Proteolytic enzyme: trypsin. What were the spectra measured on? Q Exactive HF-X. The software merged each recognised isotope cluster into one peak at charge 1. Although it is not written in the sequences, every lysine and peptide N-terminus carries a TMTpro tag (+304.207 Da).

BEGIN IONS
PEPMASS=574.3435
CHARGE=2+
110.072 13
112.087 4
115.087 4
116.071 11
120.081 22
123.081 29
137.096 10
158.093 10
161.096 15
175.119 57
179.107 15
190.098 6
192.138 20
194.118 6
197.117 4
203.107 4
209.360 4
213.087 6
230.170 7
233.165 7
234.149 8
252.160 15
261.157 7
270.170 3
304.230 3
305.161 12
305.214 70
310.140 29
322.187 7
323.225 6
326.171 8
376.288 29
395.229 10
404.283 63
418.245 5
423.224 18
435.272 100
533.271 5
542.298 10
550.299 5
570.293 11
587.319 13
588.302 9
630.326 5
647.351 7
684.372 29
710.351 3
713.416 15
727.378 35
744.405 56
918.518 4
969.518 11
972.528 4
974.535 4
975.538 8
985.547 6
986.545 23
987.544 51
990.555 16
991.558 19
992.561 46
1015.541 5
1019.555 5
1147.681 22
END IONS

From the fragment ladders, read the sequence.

The precursor ion (m/z 574.3435, charge 2+) has a neutral mass of 1146.672 Da.

The y series goes from the C-terminus, and its starting value is water plus a proton (19.018):
y1 175.119: +156.101 = R
y2 322.187: +147.068 = F
y3 435.272: +113.085 = L/I
y4 550.299: +115.027 = D
y5 647.351: +97.052 = P
y6 744.405: +97.054 = P
MH+ minus the last y ion: 403.27 = V with the terminal +304.21

b ions in order from the N-terminus, measured from a proton (1.007):
b1 404.283: +403.276 = V with the terminal +304.21
b? 713.416: +309.133 = an unassigned stretch
MH+ - H2O - last b ion: 416.25 = an unassigned stretch

The matched peptide reads VPPDLFR and has a calculated mass of 1146.672 Da. The mass differences alone cannot distinguish L from I.

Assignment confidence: almost certain
Identified fragments: 175.119 -> y1+; 322.187 -> y2+; 435.272 -> y3+; 550.299 -> y4+; 647.351 -> y5+; 744.405 -> y6+; 404.283 -> b1+; 713.416 -> b4+; 158.093 -> y1-NH3+; 305.161 -> y2-NH3+; 418.245 -> y3-NH3+; 533.271 -> y4-NH3+; 630.326 -> y5-NH3+; 727.378 -> y6-NH3+; 376.288 -> a1+; 1147.681 -> p+; 213.087 -> int. PD; 310.140 -> int. PPD; 326.171 -> int. PDL; 423.224 -> int. PPDL; 570.293 -> int. PPDLF; 112.087 -> R-NH3 immonium; 120.081 -> F immonium; 305.214 -> cleaved tag